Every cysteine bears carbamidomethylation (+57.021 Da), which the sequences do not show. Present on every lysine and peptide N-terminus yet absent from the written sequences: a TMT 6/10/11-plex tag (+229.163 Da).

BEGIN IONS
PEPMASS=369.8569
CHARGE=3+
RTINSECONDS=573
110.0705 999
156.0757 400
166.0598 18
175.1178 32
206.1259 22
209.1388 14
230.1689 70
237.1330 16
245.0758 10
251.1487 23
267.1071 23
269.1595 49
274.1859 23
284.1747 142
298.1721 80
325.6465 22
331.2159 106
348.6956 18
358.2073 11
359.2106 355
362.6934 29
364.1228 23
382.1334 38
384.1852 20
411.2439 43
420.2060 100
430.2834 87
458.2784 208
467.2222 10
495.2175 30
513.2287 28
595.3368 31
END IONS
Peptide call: EVHEDLH
Estimated confidence: 0.99
Formula: C45[13C]4H75N12[15N]O16
Theoretical neutral mass: 1106.5559 Da
Mass error: -6.4 ppm
Explained intensity: 90%
Cleavages seen: 6 of 6
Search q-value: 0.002
Peptide ends: one end was not made by the enzyme
Ions assigned:
immonium H: 110.0705
y1: 156.0757
int(VH-CO): 209.1388
intact tag: 230.1689
int(VH): 237.1330
int(ED): 245.0758
y2-H2O: 251.1487
int(HE): 267.1071
y2: 269.1595
b3^2: 298.1721
y5^2: 325.6465
a1: 331.2159
b1: 359.2106
b4^2: 362.6934
int(HED-H2O): 364.1228
int(HED): 382.1334
y3: 384.1852
b5^2: 420.2060
a2: 430.2834
b2: 458.2784
y4-H2O: 495.2175
y4: 513.2287
b3: 595.3368

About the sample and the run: The proteins underwent trypsin digestion. Fragment ions were generated by HCD.